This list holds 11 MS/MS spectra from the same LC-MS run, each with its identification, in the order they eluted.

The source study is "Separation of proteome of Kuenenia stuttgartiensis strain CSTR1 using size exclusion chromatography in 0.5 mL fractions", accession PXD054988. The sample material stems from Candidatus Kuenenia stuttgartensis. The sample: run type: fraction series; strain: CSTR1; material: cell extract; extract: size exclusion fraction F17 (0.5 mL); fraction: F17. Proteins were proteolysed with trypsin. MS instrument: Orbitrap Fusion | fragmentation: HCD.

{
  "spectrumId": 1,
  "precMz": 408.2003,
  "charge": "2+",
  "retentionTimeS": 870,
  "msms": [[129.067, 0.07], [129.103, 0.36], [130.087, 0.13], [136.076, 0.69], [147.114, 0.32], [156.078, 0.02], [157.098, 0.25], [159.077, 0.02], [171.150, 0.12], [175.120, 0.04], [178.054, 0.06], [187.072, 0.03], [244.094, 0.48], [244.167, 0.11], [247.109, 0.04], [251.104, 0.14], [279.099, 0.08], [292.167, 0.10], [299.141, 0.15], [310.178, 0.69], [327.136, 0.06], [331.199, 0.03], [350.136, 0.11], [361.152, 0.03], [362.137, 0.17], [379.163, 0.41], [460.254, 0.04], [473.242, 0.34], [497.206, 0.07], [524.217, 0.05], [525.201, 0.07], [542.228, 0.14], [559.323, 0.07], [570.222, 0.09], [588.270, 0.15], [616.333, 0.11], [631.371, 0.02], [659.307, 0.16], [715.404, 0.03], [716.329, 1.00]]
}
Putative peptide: VGADYYK (high)
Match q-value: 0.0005
Peak assignments: 129.067: int. GA, 129.103: a2, 130.087: y1-NH3, 136.076: immonium Y, 147.114: y1, 157.098: b2, 159.077: int. AD-CO, 187.072: int. AD, 244.094: int. GAD, 251.104: int. DY-CO, 279.099: int. DY, 292.167: y2-H2O, 299.141: int. YY-CO, 310.178: y2, 327.136: int. YY, 350.136: int. ADY, 473.242: y3, 588.270: y4, 659.307: y5, 716.329: y6

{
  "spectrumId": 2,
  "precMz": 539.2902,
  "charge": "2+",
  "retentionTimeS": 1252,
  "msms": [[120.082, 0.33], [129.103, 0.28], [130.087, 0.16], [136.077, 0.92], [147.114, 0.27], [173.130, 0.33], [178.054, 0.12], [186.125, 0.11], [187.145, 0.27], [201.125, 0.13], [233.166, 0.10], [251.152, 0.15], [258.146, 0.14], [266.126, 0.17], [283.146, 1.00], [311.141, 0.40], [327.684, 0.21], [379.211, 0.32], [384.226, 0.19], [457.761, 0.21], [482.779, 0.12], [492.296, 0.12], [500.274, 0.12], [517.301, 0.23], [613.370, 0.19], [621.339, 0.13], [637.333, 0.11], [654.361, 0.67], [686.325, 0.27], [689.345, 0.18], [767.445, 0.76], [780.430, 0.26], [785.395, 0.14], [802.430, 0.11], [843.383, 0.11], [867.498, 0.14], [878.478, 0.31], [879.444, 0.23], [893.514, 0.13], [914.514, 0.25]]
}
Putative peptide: YFLHQIEK (high)
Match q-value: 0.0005
Peak assignments: 120.082: immonium F, 129.103: y1-H2O, 130.087: y1-NH3, 136.077: immonium Y, 147.114: y1, 251.152: int. LH, 258.146: y2-H2O, 266.126: int. HQ, 283.146: a2, 311.141: b2, 327.684: y5^2+, 379.211: int. LHQ, 384.226: y6^2+, 457.761: y7^2+, 492.296: int. LHQI, 500.274: y4-NH3, 517.301: y4, 637.333: y5-NH3, 654.361: y5, 689.345: b5, 767.445: y6, 785.395: b6-NH3, 802.430: b6, 914.514: y7

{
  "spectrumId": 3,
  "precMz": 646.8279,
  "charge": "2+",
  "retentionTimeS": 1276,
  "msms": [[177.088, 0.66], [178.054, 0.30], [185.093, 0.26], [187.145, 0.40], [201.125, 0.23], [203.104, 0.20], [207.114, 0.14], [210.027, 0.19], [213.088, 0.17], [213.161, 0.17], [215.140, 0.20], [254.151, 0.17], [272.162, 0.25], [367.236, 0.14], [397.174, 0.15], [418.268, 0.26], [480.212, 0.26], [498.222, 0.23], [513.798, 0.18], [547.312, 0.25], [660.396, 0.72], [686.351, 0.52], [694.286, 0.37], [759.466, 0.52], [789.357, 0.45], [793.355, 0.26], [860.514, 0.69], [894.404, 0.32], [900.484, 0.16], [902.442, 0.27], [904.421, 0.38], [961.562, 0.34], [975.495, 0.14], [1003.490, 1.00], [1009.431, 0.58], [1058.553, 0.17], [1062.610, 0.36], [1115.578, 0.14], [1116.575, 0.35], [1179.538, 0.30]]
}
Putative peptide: AYSATIPDGIER (fairly high)
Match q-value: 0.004
Peak assignments: 207.114: a2, 686.351: y6, 900.484: y8, 1058.553: y10
Another precursor seems to contribute: ETTTTVLETGLK (2+), giving 418.268: y4, 547.312: y5, 660.396: y6, 759.466: y7, 860.514: y8, 961.562: y9, 1062.610: y10

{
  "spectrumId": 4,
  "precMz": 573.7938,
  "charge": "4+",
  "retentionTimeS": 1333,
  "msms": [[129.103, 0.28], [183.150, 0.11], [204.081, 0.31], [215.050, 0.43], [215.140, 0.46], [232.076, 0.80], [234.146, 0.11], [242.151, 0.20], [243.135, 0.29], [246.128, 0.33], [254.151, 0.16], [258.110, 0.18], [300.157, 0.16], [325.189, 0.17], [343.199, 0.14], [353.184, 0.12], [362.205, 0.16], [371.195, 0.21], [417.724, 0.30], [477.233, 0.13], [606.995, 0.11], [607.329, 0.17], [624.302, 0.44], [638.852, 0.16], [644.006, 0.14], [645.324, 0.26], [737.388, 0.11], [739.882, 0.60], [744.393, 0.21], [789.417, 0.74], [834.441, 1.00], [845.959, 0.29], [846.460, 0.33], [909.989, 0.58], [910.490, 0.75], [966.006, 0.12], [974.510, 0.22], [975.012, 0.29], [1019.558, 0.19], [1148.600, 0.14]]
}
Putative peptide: AC[+57.0215]LEGAIVSDKEGKPIFDQSK (high)
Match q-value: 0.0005
Peak assignments: 129.103: y1-H2O, 204.081: a2, 215.140: int. LE-CO, 232.076: b2, 234.146: y2, 242.151: int. GAI, 243.135: int. LE, 258.110: int. EGA, 300.157: int. LEG, 362.205: y3, 371.195: int. LEGA, 417.724: y7^2+, 477.233: y4, 606.995: y17^3+, 607.329: y17^3+ isotope, 624.302: y5, 638.852: y11^2+, 737.388: y6, 739.882: y13^2+, 789.417: y14^2+, 834.441: y7, 845.959: y15^2+, 846.460: y15^2+ isotope, 909.989: y17^2+, 910.490: y17^2+ isotope, 966.006: y18-NH3^2+, 974.510: y18^2+, 975.012: y18^2+ isotope, 1019.558: y9, 1148.600: y10

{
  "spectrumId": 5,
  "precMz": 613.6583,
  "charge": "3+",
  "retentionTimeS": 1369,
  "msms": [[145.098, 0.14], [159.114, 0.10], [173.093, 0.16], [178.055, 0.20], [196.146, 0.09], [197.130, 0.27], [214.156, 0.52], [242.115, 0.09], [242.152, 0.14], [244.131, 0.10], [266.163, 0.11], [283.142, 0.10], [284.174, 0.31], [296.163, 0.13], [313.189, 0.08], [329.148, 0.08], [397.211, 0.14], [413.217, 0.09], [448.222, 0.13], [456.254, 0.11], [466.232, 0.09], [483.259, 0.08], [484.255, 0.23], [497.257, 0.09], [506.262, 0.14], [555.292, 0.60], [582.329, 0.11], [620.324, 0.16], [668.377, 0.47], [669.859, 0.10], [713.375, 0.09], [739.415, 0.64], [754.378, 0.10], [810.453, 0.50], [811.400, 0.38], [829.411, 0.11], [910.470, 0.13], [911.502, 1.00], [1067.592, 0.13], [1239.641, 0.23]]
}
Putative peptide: QIATSVGDGVTAAIAAEHK (high)
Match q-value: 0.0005
Peak assignments: 145.098: int. AT-CO, 173.093: int. AT, 214.156: a2, 242.152: b2, 244.131: int. SVG, 266.163: y2-H2O, 284.174: y2, 296.163: b3-NH3, 313.189: b3, 329.148: int. VGDG, 397.211: b4-NH3, 413.217: y3, 456.254: y9^2+, 483.259: b5-H2O, 484.255: y4, 555.292: y5, 582.329: b6-H2O, 620.324: y13^2+, 668.377: y6, 669.859: y14^2+, 713.375: y15^2+, 739.415: y7, 754.378: b8-H2O, 810.453: y8, 811.400: b9-H2O, 829.411: b9, 910.470: b10-H2O, 911.502: y9, 1067.592: y11, 1239.641: y13

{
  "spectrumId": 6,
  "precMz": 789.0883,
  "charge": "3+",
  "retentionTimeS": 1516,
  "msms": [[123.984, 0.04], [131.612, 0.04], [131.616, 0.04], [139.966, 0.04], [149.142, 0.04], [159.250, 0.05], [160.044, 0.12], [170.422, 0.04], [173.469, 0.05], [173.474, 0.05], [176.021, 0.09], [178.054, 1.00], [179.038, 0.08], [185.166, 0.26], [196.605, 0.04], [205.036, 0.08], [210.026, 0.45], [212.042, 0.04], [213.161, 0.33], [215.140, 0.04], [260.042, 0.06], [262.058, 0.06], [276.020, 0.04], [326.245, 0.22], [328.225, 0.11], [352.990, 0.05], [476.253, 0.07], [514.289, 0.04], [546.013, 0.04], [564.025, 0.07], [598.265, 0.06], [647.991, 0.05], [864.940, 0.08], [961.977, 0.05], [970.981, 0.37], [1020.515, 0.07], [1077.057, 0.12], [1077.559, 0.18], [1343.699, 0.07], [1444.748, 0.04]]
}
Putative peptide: IVLVPDHFTPNKDIQSAQQSK (fairly high)
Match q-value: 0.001
Peak assignments: 185.166: a2, 213.161: b2, 326.245: b3, 598.265: int. PDHFT, 864.940: y15^2+, 961.977: y17-H2O^2+, 970.981: y17^2+, 1020.515: y18^2+, 1077.057: y19^2+, 1077.559: y19^2+ isotope, 1343.699: y12, 1444.748: y13

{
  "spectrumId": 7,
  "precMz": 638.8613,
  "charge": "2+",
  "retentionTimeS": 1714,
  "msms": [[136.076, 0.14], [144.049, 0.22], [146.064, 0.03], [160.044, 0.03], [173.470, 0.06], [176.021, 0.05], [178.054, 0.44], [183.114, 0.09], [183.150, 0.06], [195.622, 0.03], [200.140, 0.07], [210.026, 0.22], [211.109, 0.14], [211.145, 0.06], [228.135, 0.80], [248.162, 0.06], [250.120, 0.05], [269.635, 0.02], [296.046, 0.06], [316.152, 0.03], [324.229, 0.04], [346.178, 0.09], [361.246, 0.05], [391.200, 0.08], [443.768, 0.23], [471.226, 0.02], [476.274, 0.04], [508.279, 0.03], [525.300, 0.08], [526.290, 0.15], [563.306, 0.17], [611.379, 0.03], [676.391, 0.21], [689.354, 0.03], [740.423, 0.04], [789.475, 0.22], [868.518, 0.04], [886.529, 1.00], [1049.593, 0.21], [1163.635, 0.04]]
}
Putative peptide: LNYPLLSDITK (high)
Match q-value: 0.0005
Peak assignments: 136.076: immonium Y, 183.150: int. PL-CO, 200.140: a2, 211.109: b2-NH3, 211.145: int. PL, 228.135: b2, 248.162: y2, 316.152: int. LSD, 324.229: int. PLL, 361.246: y3, 391.200: b3, 443.768: y8^2+, 471.226: b4-NH3, 476.274: y4, 525.300: y9^2+, 526.290: int. PLLSD, 563.306: y5, 676.391: y6, 789.475: y7, 868.518: y8-H2O, 886.529: y8, 1049.593: y9, 1163.635: y10

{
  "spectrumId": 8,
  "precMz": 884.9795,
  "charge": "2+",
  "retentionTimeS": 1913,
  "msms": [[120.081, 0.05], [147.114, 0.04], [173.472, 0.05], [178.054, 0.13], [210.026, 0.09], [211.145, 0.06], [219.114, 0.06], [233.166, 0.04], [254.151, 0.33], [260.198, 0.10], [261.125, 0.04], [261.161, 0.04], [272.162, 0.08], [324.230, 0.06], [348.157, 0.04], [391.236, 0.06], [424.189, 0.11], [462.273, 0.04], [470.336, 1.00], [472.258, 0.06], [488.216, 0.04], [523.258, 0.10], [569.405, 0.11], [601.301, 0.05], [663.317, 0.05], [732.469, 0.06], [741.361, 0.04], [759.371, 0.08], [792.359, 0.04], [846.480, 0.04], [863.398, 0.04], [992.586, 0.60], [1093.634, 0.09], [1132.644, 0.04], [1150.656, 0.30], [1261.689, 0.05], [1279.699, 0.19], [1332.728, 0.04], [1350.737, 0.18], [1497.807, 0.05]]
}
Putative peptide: GTLFAEGTPYYVPLLK (high)
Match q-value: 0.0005
Peak assignments: 120.081: immonium F, 147.114: y1, 211.145: int. PL, 219.114: int. FA, 233.166: int. LF-CO, 254.151: b3-H2O, 260.198: y2, 261.125: int. PY, 261.161: int. LF, 272.162: b3, 324.230: int. PLL, 348.157: int. FAE, 424.189: int. PYY, 470.336: y4, 472.258: b5-H2O, 523.258: int. PYYV, 569.405: y5, 601.301: b6-H2O, 732.469: y6, 759.371: b8-H2O, 992.586: y8, 1093.634: y9, 1132.644: y10-H2O, 1150.656: y10, 1261.689: y11-H2O, 1279.699: y11, 1332.728: y12-H2O, 1350.737: y12, 1497.807: y13

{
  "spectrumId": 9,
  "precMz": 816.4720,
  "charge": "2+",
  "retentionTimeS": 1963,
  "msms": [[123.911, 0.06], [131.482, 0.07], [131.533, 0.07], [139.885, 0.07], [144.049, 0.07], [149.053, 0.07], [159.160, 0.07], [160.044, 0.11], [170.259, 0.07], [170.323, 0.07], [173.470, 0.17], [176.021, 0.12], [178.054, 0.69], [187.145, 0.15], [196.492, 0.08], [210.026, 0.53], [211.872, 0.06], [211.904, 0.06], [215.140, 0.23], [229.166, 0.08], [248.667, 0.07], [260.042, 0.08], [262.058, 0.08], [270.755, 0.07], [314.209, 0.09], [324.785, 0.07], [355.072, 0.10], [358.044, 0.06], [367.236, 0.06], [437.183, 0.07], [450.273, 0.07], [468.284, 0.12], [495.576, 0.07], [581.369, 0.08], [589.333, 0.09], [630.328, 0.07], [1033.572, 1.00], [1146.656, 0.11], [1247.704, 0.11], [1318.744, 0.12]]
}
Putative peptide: TLVATLPAYLNALSGK (fairly high)
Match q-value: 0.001
Peak assignments: 187.145: a2, 215.140: b2, 314.209: b3, 367.236: b4-H2O, 468.284: b5-H2O, 581.369: b6-H2O, 589.333: y6, 630.328: int. PAYLNA, 1033.572: y10, 1146.656: y11, 1247.704: y12, 1318.744: y13

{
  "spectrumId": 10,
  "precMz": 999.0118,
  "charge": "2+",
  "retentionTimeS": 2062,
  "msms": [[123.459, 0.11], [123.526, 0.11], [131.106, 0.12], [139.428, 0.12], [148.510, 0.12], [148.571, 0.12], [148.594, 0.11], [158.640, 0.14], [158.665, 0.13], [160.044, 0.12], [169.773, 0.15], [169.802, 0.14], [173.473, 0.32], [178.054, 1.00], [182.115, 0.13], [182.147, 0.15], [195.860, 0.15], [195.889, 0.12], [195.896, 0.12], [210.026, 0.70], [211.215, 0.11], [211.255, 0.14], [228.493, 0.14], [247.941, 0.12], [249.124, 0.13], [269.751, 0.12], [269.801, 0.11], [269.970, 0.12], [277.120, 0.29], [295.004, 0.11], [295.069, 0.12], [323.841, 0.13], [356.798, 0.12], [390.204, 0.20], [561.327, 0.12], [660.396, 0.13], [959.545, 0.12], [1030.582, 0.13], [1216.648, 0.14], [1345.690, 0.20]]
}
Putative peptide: EFLYVEDAAEGIVLATEK (fairly high)
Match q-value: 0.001
Peak assignments: 249.124: a2, 277.120: b2, 390.204: b3, 561.327: y5, 660.396: y6, 959.545: y9, 1030.582: y10, 1216.648: y12, 1345.690: y13

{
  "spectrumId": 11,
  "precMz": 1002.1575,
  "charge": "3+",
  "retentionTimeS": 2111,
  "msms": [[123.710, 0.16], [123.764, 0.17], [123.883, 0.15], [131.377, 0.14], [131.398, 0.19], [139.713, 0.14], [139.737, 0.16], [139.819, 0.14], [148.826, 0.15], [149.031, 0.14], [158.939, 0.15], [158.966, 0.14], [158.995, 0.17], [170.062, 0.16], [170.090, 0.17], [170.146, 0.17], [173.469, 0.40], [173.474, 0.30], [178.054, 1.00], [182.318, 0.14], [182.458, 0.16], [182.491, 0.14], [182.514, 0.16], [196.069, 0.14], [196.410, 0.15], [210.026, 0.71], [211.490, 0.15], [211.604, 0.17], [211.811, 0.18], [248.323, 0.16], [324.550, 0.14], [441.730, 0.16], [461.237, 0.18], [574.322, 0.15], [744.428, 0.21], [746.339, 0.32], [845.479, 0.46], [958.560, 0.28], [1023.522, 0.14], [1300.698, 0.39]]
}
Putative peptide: LGILDASEC[+57.0215]PPTFSTDPNMITGIIAGGEK (fairly high)
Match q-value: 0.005
Peak assignments: 461.237: y5, 574.322: y6, 744.428: y8, 845.479: y9, 958.560: y10, 1023.522: y20^2+, 1300.698: y13